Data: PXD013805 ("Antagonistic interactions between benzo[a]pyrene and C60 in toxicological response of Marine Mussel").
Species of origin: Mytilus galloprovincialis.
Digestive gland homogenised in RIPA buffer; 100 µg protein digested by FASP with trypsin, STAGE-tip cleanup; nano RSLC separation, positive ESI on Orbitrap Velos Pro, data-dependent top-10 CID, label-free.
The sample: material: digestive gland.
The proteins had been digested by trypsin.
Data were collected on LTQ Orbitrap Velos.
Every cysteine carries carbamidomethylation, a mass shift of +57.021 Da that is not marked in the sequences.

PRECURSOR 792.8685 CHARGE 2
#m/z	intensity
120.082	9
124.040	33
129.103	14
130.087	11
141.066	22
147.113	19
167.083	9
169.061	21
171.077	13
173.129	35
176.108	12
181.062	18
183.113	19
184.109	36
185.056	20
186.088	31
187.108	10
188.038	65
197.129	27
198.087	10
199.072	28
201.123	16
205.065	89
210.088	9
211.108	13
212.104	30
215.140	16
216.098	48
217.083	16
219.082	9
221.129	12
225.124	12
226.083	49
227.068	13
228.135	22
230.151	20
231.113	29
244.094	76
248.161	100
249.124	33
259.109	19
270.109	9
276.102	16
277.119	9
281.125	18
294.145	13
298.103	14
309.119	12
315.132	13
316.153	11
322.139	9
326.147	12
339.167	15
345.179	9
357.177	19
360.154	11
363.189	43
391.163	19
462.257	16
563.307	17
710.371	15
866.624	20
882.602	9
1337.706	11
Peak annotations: 120.082 imm. F, 129.103 y1-H2O, 130.087 y1-NH3, 141.066 b2-CH4SO, 147.113 y1, 205.065 b2, 212.104 b3-CH4SO, 230.151 y2-H2O, 248.161 y2, 276.102 b3, 315.132 internal ANE, 316.153 internal TVD, 326.147 b4-CH4SO, 339.167 internal NEL-H2O, 345.179 y3-H2O, 357.177 internal NEL, 363.189 y3, 391.163 internal NEF, 462.257 y4, 563.307 y5, 710.371 y6
Match: GM[Oxidation]ANELNEFTVDTK (99%)
Chemical formula: C66H105N17O26S
Theoretical neutral mass: 1583.7137 Da
Precursor error: +5.5 ppm
Matched intensity: 36%
Bond coverage: 8 of 13
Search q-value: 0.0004
From protein: Calponin-homology (CH) domain-containing protein (MGAL_10B092334B, A0A8B6CEG0)
Location: 2171-2184
Species: Mytilus galloprovincialis